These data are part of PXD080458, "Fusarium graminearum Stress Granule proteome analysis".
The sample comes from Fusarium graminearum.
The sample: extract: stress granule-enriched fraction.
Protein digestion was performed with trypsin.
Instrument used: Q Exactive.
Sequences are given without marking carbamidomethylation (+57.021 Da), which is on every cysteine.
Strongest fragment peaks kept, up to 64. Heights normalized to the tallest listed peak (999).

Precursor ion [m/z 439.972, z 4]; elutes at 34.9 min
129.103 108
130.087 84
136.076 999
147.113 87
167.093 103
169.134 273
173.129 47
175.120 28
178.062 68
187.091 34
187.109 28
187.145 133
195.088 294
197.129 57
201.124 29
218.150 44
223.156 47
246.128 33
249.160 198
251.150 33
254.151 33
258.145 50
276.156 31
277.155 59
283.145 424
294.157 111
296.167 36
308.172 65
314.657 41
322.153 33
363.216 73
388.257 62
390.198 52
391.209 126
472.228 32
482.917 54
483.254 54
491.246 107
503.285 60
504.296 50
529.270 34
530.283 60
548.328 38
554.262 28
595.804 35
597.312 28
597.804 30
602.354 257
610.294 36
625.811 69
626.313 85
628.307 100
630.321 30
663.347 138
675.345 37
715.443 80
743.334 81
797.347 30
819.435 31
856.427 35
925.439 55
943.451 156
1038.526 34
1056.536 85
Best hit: FYPVGHISLDHTNEK
Estimated confidence: 99%
Alternatives: -
Theoretical neutral mass: 1755.8580 Da; Intensity explained: 71%; Bond coverage: 11 of 14; Observed mass: 1755.859 Da; Residues whose order the peaks leave open: F1-Y2, G5-H6, S8-L9
Fragment assignments: {"y1": 147.11, "y2": 276.16, "y3": 390.20, "y4": 491.25, "y4²⁺": 246.13, "y5": 628.31, "y5²⁺": 314.66, "y6": 743.33, "y8": 943.45, "y8²⁺": 472.23, "y9": 1056.54, "y11²⁺": 625.81, "y12²⁺": 675.35, "y13³⁺": 482.92, "y1-H2O": 129.10, "y1-NH3": 130.09, "y2-H2O": 258.15, "y3-NH3²⁺": 187.09, "y5-H2O": 610.29, "y8-H2O": 925.44, "y9-H2O": 1038.53, "a2": 283.15, "GH-CO internal": 167.09, "PV-CO internal": 169.13, "IS-CO internal": 173.13, "GH internal": 195.09, "PV internal": 197.13, "IS internal": 201.12, "HI-CO internal": 223.16, "HI internal": 251.15, "PVG internal": 254.15, "VGH internal": 294.16, "GHI internal": 308.17, "PVGH internal": 391.21, "PVGHI internal": 504.30, "Y immonium": 136.08, "y13³⁺ iso1": 483.25, "y11²⁺ iso1": 626.31}